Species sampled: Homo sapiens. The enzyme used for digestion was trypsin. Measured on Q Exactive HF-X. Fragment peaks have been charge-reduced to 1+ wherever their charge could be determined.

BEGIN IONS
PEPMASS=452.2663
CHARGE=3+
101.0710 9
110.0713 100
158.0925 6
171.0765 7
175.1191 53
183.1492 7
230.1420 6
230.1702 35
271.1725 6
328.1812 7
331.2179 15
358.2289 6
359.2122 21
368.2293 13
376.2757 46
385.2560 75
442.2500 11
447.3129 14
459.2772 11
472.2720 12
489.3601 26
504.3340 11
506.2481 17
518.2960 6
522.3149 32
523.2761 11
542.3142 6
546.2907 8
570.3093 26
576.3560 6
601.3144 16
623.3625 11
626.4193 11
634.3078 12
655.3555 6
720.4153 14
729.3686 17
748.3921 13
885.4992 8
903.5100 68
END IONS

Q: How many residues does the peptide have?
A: It has 7 residues.

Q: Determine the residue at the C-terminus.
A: That is lysine (K).

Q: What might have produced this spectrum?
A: [TMT6plex]-QNEQHIK[TMT6plex] - 0.99

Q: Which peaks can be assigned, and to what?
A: 101.0710 imm Q, 110.0713 imm H, 230.1702 tag ion, 358.2289 b1, 376.2757 y1, 472.2720 b2, 489.3601 y2, 601.3144 b3, 626.4193 y3, 729.3686 b4

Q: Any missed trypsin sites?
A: No.

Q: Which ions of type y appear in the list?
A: y1, y2 and y3.

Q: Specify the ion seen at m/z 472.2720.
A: The peak at m/z 472.2720 is b2: the first 2 residues (QN), charge 1+.